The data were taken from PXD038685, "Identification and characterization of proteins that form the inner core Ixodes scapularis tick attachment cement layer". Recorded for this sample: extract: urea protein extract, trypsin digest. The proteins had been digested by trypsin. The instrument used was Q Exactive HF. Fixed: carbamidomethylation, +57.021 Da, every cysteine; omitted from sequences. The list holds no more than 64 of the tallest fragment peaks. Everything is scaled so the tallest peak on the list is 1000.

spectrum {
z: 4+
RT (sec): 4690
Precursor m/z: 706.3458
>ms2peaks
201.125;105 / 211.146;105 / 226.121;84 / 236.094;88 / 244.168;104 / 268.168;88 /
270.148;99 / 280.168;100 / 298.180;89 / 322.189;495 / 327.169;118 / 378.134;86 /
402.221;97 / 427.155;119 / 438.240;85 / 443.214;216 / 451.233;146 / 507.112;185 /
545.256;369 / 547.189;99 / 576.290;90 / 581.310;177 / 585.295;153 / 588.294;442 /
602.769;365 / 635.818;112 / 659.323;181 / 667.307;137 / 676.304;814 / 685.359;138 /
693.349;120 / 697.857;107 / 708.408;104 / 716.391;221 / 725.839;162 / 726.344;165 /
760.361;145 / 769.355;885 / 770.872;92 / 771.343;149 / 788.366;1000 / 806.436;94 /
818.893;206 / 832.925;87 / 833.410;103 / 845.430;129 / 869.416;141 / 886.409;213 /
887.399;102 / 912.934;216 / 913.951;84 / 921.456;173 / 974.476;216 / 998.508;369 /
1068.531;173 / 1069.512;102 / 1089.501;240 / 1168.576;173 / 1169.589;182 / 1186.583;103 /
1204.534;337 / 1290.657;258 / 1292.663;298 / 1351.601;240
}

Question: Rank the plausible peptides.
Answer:
1. KLCEQEPLSTVSVFN(+0.98)DEEKHEFR [0.99]

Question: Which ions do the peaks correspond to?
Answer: 201.125 [int. LS] | 211.146 [int. PL] | 226.121 [y3²⁺] | 280.168 [int. PLS-H2O] | 298.180 [int. PLS] | 322.189 [y2] | 378.134 [int. FN(+0.98)D] | 402.221 [b3] | 443.214 [b7²⁺] | 451.233 [y3] | 545.256 [y8²⁺] | 547.189 [int. CEQE] | 588.294 [y4] | 602.769 [y9²⁺] | 659.323 [b5] | 676.304 [y10²⁺] | 716.391 [y5] | 725.839 [y11²⁺] | 726.344 [y11²⁺+i] | 769.355 [y12²⁺] | 771.343 [b6-NH3] | 788.366 [b6] | 818.893 [y13²⁺] | 845.430 [y6] | 869.416 [y14²⁺] | 912.934 [y15²⁺] | 974.476 [y7] | 998.508 [b8] | 1089.501 [y8] | 1168.576 [b10-H2O] | 1169.589 [b10-H2O+i] | 1186.583 [b10] | 1204.534 [y9] | 1351.601 [y10]